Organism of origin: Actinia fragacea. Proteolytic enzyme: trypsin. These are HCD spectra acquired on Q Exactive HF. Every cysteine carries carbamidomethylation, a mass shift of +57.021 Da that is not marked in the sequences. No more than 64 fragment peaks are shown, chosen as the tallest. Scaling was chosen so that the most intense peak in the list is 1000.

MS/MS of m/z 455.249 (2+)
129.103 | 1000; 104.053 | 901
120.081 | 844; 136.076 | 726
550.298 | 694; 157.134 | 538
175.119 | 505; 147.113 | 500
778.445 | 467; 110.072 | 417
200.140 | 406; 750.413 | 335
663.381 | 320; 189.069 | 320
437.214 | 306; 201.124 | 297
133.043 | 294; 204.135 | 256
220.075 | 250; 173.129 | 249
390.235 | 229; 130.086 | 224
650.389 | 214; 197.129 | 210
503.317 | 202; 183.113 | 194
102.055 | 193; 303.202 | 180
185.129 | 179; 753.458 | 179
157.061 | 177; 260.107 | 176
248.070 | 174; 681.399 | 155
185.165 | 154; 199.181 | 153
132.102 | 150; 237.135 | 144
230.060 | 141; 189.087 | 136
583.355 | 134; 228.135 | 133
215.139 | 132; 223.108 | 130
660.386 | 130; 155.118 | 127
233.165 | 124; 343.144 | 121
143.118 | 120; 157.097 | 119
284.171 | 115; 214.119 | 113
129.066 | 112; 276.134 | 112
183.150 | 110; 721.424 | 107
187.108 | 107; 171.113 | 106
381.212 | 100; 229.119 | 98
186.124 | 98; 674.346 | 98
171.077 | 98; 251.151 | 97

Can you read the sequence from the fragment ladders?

Precursor m/z 455.249 at 2+ works out to 908.483 Da neutral mass.

The y ladder begins at 19.018 (water plus a proton) and is read from the C-terminus:
y1 147.113: +128.095 = K
y2 204.135: +57.022 = G
y3 303.202: +99.067 = V
y4 390.235: +87.033 = S
y5 503.317: +113.082 = L/I
y6 650.389: +147.072 = F
y7 721.424: +71.035 = A
y8 778.445: +57.021 = G
Step from the last y ion to MH+: 131.05 = M

Reading the b ions from the N-terminus, with a proton (1.007) as the start:
b2 189.069: +188.062 = a gap (could be G + M, or S + T, in either order)
b3 260.107: +71.038 = A

Peptide: MGAFLSVGK | calculated mass: 908.479 Da. Telling L from I takes more than these masses.

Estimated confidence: 99%
Peaks accounted for: 129.103 (y1-H2O); 104.053 (imm. M); 120.081 (imm. F); 147.113 (y1); 778.445 (y8); 189.069 (b2); 204.135 (y2); 390.235 (y4); 130.086 (y1-NH3); 650.389 (y6); 503.317 (y5); 303.202 (y3); 260.107 (b3); 276.134 (int(GAF)); 721.424 (y7); 187.108 (y2-NH3); 381.212 (y8-NH3++); 186.124 (y2-H2O)